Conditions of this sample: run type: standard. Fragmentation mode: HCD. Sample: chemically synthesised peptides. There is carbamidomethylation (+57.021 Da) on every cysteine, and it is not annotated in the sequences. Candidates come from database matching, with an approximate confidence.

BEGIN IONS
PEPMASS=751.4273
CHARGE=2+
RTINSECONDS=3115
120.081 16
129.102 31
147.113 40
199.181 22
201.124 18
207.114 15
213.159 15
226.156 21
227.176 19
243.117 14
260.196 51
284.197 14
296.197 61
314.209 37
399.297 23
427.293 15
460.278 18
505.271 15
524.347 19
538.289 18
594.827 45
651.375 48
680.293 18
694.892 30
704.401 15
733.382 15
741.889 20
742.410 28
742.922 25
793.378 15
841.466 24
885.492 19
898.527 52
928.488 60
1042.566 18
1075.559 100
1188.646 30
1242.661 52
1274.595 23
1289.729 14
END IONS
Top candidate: LSLIFSHMLAEIK (prob. 99%)
Formula: C70H116N16O18S
Share of listed intensity explained: 74%
Bond coverage: 10 of 12
Residues whose order the peaks leave open: M8-L9, A10-E11
Assigned peaks:
| m/z | ion |
|---|---|
| 147.113 | y1 |
| 260.196 | y2 |
| 460.278 | y4 |
| 704.401 | y6 |
| 841.466 | y7 |
| 928.488 | y8 |
| 1075.559 | y9 |
| 538.289 | y9++ |
| 1188.646 | y10 |
| 594.827 | y10++ |
| 651.375 | y11++ |
| 694.892 | y12++ |
| 201.124 | b2 |
| 314.209 | b3 |
| 427.293 | b4 |
| 1042.566 | b9 |
| 1242.661 | b11 |
| 129.102 | y1-H2O |
| 296.197 | b3-H2O |
| 399.297 | a4 |
| 742.410 | precursor-H2O++ |
| 742.922 | precursor-NH3++ |
| 199.181 | LI-CO internal |
| 227.176 | LI internal |
| 120.081 | imm. F |